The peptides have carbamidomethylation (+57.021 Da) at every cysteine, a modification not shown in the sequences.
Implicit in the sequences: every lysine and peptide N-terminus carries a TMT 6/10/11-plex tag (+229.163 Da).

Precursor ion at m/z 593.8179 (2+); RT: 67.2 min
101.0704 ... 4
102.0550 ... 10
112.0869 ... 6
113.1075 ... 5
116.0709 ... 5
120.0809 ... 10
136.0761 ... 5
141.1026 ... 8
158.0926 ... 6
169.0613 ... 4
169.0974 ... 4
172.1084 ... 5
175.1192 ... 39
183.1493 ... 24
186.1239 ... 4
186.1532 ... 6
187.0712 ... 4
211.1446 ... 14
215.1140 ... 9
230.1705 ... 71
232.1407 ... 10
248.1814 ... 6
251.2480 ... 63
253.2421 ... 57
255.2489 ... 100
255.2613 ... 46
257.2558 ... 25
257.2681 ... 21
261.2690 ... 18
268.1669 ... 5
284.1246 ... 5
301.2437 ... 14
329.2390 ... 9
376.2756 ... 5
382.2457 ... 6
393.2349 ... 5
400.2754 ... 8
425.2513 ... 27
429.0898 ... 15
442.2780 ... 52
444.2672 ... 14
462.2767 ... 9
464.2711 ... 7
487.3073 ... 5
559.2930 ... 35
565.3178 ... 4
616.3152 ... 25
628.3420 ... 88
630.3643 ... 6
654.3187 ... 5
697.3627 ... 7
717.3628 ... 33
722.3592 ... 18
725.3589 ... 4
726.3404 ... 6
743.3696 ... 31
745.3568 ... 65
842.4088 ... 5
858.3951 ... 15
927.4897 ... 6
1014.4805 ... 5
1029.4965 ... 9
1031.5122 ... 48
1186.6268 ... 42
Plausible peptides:
- VDN[Deamidated]GEPIGR: 99%
PTMs: deamidation on N3
Formula: C47[13C]4H84N13[15N]O18
Theoretical neutral mass: 1185.6193 Da
Mass error: +1.7 ppm
Share of listed intensity explained: 51%
Backbone bonds with an ion: 8 of 8
Organism: Cyprinodon variegatus
Residues the ladder does not order: none
Labelled peaks:
101.0704 ... 4 (unassigned)
102.0550 ... 10 (imm E)
112.0869 ... 6 (imm R-NH3)
113.1075 ... 5 (unassigned)
116.0709 ... 5 (unassigned)
120.0809 ... 10 (unassigned)
136.0761 ... 5 (unassigned)
141.1026 ... 8 (unassigned)
158.0926 ... 6 (y1-NH3)
169.0613 ... 4 (unassigned)
169.0974 ... 4 (unassigned)
172.1084 ... 5 (unassigned)
175.1192 ... 39 (y1)
183.1493 ... 24 (unassigned)
186.1239 ... 4 (unassigned)
186.1532 ... 6 (unassigned)
187.0712 ... 4 (unassigned)
211.1446 ... 14 (unassigned)
215.1140 ... 9 (y2-NH3)
230.1705 ... 71 (whole tag)
232.1407 ... 10 (y2)
248.1814 ... 6 (unassigned)
251.2480 ... 63 (unassigned)
253.2421 ... 57 (unassigned)
255.2489 ... 100 (unassigned)
255.2613 ... 46 (unassigned)
257.2558 ... 25 (unassigned)
257.2681 ... 21 (unassigned)
261.2690 ... 18 (unassigned)
268.1669 ... 5 (internal PIG)
284.1246 ... 5 (internal GEP)
301.2437 ... 14 (a1)
329.2390 ... 9 (b1)
376.2756 ... 5 (unassigned)
382.2457 ... 6 (unassigned)
393.2349 ... 5 (unassigned)
400.2754 ... 8 (unassigned)
425.2513 ... 27 (y4-NH3)
429.0898 ... 15 (unassigned)
442.2780 ... 52 (y4)
444.2672 ... 14 (b2)
462.2767 ... 9 (unassigned)
464.2711 ... 7 (unassigned)
487.3073 ... 5 (unassigned)
559.2930 ... 35 (b3)
565.3178 ... 4 (unassigned)
616.3152 ... 25 (b4)
628.3420 ... 88 (y6)
630.3643 ... 6 (unassigned)
654.3187 ... 5 (unassigned)
697.3627 ... 7 (unassigned)
717.3628 ... 33 (a5)
722.3592 ... 18 (unassigned)
725.3589 ... 4 (y7-H2O)
726.3404 ... 6 (y7-NH3)
743.3696 ... 31 (y7)
745.3568 ... 65 (b5)
842.4088 ... 5 (b6)
858.3951 ... 15 (y8)
927.4897 ... 6 (unassigned)
1014.4805 ... 5 (unassigned)
1029.4965 ... 9 (unassigned)
1031.5122 ... 48 (unassigned)
1186.6268 ... 42 (prec)

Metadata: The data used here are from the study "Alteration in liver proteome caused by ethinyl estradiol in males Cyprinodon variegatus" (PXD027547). Source organism: Cyprinodon variegatus. Sample conditions: run type: fraction series; material: liver; sex: male; TMT mix: 5 ethinyl estradiol 100 ng/L pools and 5 solvent control (DMSO) pools; time: 7 days exposure. The enzyme used for digestion was trypsin. Recorded on LTQ Orbitrap Elite.